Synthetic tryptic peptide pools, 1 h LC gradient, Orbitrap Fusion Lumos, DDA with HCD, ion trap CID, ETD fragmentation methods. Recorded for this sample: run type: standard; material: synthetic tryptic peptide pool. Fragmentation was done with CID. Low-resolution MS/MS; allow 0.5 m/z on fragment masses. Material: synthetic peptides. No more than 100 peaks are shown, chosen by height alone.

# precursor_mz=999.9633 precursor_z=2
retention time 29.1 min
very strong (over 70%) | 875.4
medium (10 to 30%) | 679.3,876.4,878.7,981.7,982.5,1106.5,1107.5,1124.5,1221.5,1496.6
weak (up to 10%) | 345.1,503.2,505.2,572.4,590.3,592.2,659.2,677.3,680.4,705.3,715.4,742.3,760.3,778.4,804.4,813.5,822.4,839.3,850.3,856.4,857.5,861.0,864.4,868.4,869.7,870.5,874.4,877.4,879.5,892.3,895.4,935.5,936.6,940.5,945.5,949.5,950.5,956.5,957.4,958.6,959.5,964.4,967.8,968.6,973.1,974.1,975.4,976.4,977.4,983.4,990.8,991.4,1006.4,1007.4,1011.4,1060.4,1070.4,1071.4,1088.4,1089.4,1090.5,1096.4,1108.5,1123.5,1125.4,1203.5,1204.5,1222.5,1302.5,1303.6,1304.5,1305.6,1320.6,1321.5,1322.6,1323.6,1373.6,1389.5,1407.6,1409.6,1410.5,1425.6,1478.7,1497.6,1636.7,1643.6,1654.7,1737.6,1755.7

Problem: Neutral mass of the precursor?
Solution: M = (m/z − 1.00728) × 2 = 1997.912 Da.

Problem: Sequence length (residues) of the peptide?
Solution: 18 residues in total.

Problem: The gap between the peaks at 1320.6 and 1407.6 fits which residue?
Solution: gap=87.0; residue=serine (S); residue mass=87.0

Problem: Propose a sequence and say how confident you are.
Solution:
- IEIM(ox)SSTNTMPVSSC(cam)TPK (very high)

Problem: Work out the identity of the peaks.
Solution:
y3: 345.1
b4: 503.2
y4: 505.2
y5: 592.2
b6-H2O: 659.2
y6: 679.3
y6 M+1: 680.4
y15++: 822.4
y8-H2O: 857.5
y8: 875.4
y8 M+1: 876.4
y16++: 878.7
b8: 892.3
b9-H2O: 975.4
y9: 1006.4
y9 M+1: 1007.4
b10-H2O: 1106.5
y10: 1107.5
y10 M+1: 1108.5
b10: 1124.5
b10 M+1: 1125.4
y11 or b11: 1221.5
b12-H2O: 1302.5
b12: 1320.6
b12 M+1: 1321.5
y12: 1322.6
y12 M+1: 1323.6
b13-H2O: 1389.5
b13: 1407.6
y13: 1409.6
y13 M+1: 1410.5
y14: 1496.6
y14 M+1: 1497.6
b15: 1654.7
b16-H2O: 1737.6
b16: 1755.7